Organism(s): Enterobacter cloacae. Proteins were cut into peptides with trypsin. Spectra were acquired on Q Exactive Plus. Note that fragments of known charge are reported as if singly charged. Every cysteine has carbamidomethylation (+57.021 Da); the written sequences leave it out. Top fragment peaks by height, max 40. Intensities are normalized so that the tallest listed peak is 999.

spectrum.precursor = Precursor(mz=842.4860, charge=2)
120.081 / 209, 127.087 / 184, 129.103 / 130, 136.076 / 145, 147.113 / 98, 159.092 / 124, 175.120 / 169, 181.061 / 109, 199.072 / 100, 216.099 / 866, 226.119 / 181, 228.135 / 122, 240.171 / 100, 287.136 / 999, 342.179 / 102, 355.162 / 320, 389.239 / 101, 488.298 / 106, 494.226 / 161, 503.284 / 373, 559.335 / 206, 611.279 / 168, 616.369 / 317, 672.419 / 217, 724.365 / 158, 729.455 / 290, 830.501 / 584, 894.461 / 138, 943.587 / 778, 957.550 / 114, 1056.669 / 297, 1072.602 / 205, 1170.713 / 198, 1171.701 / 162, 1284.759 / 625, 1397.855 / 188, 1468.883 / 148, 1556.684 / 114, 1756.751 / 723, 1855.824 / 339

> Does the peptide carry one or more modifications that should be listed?
Modifications to report: none.

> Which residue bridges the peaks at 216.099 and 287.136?
Gap: 71.037 | Match: alanine (A) | Residue mass: 71.037

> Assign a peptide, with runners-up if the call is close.
SQALNNLLTLLNLEK [0.99]

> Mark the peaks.
147.113,y1
389.239,y3
503.284,y4
616.369,y5
729.455,y6
830.501,y7
943.587,y8
1056.669,y9
1170.713,y10
1284.759,y11
1468.883,y13
216.099,b2
287.136,b3
129.103,y1-H2O
199.072,b2-NH3
611.279,b6-NH3
724.365,b7-NH3
228.135,internal-LN
342.179,internal-LNN